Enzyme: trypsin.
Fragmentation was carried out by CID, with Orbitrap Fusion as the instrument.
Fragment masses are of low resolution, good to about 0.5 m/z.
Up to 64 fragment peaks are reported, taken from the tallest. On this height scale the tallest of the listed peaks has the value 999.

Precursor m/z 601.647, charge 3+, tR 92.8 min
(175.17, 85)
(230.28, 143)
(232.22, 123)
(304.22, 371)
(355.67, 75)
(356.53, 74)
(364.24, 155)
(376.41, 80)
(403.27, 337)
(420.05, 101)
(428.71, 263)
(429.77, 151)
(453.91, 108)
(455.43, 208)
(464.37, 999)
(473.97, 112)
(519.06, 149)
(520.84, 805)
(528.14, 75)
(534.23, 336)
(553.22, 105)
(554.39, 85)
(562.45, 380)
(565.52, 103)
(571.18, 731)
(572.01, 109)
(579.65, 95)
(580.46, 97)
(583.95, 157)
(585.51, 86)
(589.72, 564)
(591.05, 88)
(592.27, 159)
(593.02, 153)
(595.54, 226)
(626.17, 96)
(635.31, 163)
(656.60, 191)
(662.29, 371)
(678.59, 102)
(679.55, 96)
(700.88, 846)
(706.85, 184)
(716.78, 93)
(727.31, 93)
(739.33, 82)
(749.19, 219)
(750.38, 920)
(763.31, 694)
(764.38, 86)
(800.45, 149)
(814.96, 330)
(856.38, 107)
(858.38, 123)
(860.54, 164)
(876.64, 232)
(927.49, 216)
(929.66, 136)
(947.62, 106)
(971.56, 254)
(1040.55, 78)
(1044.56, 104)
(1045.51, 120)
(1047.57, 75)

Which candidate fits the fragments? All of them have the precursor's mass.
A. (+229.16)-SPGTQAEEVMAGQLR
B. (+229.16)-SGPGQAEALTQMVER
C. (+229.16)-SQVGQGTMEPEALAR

Option B, (+229.16)-SGPGQAEALTQMVER. Ion matches (b and y): 2 for A, 15 for B and 3 for C.

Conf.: near certain, 99%
Peaks accounted for: 175.17 = y1 | 304.22 = y2 | 403.27 = y3 | 428.71 = b7++ | 455.43 = b8-H2O++ | 464.37 = b8++ | 520.84 = b9++ | 528.14 = b4 | 534.23 = y4 | 562.45 = b10-H2O++ | 571.18 = b10++ | 635.31 = b11++ | 662.29 = y5 | 700.88 = b12++ | 727.31 = b6 | 750.38 = b13++ | 763.31 = y6 | 764.38 = y6 isotope | 814.96 = b14++ | 856.38 = b7 | 876.64 = y7 | 927.49 = b8 | 947.62 = y8 | 1040.55 = b9